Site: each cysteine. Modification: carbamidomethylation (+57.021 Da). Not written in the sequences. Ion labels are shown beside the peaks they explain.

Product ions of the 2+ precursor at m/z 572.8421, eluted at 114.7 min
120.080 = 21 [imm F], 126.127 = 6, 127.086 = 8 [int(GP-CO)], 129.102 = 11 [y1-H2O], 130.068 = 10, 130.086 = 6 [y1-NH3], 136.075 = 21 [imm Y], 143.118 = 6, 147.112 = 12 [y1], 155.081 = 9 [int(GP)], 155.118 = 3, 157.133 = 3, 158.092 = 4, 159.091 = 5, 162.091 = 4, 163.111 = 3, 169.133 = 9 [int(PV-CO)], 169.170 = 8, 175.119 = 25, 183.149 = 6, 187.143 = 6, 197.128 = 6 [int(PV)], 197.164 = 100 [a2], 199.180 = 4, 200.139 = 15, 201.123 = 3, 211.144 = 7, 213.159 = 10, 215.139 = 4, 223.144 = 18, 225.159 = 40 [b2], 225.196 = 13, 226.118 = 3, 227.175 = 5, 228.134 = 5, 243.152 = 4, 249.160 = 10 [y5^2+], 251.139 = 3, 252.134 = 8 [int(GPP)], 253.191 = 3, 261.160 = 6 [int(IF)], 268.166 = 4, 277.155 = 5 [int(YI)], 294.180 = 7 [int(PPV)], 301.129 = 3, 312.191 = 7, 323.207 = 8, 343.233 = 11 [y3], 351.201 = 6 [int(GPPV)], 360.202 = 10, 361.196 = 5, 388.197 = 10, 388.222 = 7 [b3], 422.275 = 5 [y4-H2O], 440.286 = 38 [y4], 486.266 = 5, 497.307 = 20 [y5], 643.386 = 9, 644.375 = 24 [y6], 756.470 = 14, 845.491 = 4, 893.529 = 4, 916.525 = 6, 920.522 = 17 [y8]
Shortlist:
  (+26.02)-VVYIFGPPVK	probable, 85%
Mods: an acetaldehyde adduct on the N-terminus | Protein's organism: Homo sapiens | Stretches of unproven order: V1-V2, P8-V9

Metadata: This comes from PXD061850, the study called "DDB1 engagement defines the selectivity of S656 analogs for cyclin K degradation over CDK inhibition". Organism(s): Homo sapiens. Enzymatic digestion was performed using trypsin. MS/MS on Q Exactive HF, fragmentation by HCD.